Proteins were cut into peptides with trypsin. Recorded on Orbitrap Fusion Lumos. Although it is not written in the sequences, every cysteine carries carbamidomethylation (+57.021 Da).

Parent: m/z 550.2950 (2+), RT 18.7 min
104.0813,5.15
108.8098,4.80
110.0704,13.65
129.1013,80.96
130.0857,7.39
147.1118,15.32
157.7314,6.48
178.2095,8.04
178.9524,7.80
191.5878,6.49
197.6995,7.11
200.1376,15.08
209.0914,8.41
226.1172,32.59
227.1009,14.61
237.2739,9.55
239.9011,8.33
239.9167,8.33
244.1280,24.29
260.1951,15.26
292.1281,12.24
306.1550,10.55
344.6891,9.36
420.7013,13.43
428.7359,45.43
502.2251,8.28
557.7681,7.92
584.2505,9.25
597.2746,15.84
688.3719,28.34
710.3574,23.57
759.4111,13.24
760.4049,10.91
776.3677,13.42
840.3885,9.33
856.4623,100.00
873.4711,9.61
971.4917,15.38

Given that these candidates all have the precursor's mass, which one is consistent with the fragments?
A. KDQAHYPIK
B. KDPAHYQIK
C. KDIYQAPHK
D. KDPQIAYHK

Select B (KDPAHYQIK).

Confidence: 99%
Annotation:
* 147.1118 = y1+
* 260.1951 = y2+
* 688.3719 = y5+
* 344.6891 = y5++
* 759.4111 = y6+
* 856.4623 = y7+
* 428.7359 = y7++
* 971.4917 = y8+
* 244.1280 = b2+
* 840.3885 = b7+
* 420.7013 = b7++
* 129.1013 = y1-H2O+
* 130.0857 = y1-NH3+
* 226.1172 = b2-H2O+
* 227.1009 = b2-NH3+
* 292.1281 = internal-YQ
* 306.1550 = internal-PAH
* 597.2746 = internal-PAHYQ
* 710.3574 = internal-PAHYQI
* 110.0704 = imm(H)